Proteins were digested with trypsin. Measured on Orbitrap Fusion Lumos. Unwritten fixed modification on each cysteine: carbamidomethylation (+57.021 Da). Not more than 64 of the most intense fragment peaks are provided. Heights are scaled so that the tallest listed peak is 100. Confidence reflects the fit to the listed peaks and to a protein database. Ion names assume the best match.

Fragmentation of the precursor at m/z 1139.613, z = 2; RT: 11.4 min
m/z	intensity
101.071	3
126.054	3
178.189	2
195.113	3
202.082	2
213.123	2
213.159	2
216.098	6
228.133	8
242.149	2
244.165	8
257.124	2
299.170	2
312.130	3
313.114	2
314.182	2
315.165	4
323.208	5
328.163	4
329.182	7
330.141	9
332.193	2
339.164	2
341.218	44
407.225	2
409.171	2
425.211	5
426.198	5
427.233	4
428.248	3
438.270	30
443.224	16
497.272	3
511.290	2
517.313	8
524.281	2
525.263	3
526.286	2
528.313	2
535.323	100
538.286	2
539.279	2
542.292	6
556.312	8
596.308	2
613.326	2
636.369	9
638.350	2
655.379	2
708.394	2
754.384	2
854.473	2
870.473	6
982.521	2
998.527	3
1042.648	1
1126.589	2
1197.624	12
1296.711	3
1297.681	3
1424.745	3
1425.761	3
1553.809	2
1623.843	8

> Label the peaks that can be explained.
immonium Q	101.071
internal-PP	195.113
internal-NS	202.082
internal-LV	213.159
internal-SQ	216.098
b2	228.133
internal-QL	242.149
y2	244.165
internal-QQ	257.124
internal-VAQ	299.170
internal-NSQ-H2O	312.130
b3	315.165
y3-H2O	323.208
internal-AQQ	328.163
internal-SQL	329.182
internal-NSQ	330.141
y3	341.218
b4-H2O	425.211
b4-NH3	426.198
internal-SQLV	428.248
y4	438.270
b4	443.224
a5	528.313
y5	535.323
b5-NH3	539.279
b5	556.312
y6	636.369
b6-NH3	638.350
b6	655.379
b7-H2O	708.394
b8	854.473
y8	870.473
b9	982.521
y9	998.527
y10	1126.589
y11	1197.624
y13	1424.745
b14-H2O	1553.809
y15	1623.843

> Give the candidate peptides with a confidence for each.
INSQLVAQQVAQQYATPPPPK
ID confidence: 0.99